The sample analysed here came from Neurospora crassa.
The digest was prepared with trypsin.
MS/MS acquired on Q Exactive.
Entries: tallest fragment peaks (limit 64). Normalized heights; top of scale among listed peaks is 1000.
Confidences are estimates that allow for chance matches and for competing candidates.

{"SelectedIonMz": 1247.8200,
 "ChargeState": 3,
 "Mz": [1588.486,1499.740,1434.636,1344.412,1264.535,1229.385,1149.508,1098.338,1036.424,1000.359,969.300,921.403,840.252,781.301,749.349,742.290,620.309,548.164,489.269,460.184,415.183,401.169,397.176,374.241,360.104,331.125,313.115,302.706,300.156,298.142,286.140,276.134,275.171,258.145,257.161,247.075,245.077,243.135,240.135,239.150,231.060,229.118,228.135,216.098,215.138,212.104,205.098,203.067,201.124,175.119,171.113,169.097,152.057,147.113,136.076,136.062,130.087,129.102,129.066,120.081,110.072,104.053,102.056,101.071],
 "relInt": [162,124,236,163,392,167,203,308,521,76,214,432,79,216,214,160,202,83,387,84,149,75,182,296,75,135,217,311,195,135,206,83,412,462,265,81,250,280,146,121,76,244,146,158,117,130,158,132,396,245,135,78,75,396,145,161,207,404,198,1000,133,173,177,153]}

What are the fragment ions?
mz,ion
101.07,imm. Q
102.06,imm. E
104.05,imm. M
110.07,imm. H
120.08,imm. F
129.07,int. GA
129.10,y1-18
130.09,y1-17
147.11,y1
171.11,int. GL
201.12,int. DL-28
203.07,int. SD
205.10,int. FG
215.14,int. LE-28
216.10,int. GAS
228.14,int. VQ
229.12,int. DL
231.06,int. DD
243.14,int. LE
245.08,int. DE
247.08,int. MD
257.16,y2-18
258.15,y2-17
275.17,y2
276.13,int. FGA
286.14,int. GLD
300.16,int. LEG
331.13,int. GASD
360.10,int. DDE
374.24,y3
401.17,int. DIDG
415.18,int. DLEG
489.27,y4
620.31,y5
742.29,b7-98
749.35,y6
840.25,b7
921.40,y8
969.30,b8
1000.36,b9-98
1036.42,y9
1098.34,b9
1149.51,y10
1229.39,b10
1264.54,y11
1344.41,b11
1434.64,y13
1588.49,b13

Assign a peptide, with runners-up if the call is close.
[Gln->pyro-Glu]-QPS[Phospho]PDHDEEMDDEFGASDLEGLDIDGDEMDVQK (confidence 90%)